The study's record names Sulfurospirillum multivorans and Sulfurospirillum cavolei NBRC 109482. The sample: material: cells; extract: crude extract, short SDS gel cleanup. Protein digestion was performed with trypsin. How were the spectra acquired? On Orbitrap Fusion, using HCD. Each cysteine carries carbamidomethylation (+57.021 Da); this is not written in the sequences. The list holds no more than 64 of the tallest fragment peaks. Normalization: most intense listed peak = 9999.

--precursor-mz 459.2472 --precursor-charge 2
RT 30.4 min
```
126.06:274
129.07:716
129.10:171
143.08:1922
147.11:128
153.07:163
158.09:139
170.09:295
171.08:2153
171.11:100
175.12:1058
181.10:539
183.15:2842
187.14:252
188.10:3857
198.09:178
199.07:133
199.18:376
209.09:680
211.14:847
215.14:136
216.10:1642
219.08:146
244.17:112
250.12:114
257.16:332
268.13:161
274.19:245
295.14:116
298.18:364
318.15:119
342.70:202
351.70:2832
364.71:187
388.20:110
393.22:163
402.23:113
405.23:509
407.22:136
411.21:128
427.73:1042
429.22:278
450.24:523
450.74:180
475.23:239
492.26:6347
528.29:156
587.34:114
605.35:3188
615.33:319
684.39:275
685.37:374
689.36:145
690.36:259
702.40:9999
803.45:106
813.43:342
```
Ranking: {"NTPISMVR": 0.99}
PTMs: none | Chemical formula: C38H68N12O12S | Precursor mass error: -0.2 ppm | Share of listed intensity explained: 78% | Protein match: Elongation factor G (fusA, A0AA86AJA1) | Residues: 4-11 | Precursor neutral mass: 916.480 Da | Order taken from the database: none
Labelled peaks:
```
126.06:274 unassigned
129.07:716 unassigned
129.10:171 unassigned
143.08:1922 unassigned
147.11:128 unassigned
153.07:163 unassigned
158.09:139 y1-NH3
170.09:295 unassigned
171.08:2153 unassigned
171.11:100 unassigned
175.12:1058 y1
181.10:539 unassigned
183.15:2842 int. PI-CO
187.14:252 unassigned
188.10:3857 a2
198.09:178 b2-H2O
199.07:133 b2-NH3
199.18:376 unassigned
209.09:680 unassigned
211.14:847 int. PI
215.14:136 unassigned
216.10:1642 b2
219.08:146 int. SM
244.17:112 unassigned
250.12:114 unassigned
257.16:332 y2-NH3
268.13:161 unassigned
274.19:245 y2
295.14:116 b3-H2O
298.18:364 int. PIS
318.15:119 int. SMV
342.70:202 y6-H2O²⁺
351.70:2832 y6²⁺
364.71:187 unassigned
388.20:110 y3-NH3
393.22:163 y7-H2O²⁺
402.23:113 y7²⁺
405.23:509 y3
407.22:136 unassigned
411.21:128 unassigned
427.73:1042 unassigned
429.22:278 int. PISM
450.24:523 p-H2O²⁺
450.74:180 p-NH3²⁺
475.23:239 y4-NH3
492.26:6347 y4
528.29:156 int. PISMV
587.34:114 y5-H2O
605.35:3188 y5
615.33:319 unassigned
684.39:275 y6-H2O
685.37:374 y6-NH3
689.36:145 unassigned
690.36:259 unassigned
702.40:9999 y6
803.45:106 y7
813.43:342 unassigned
```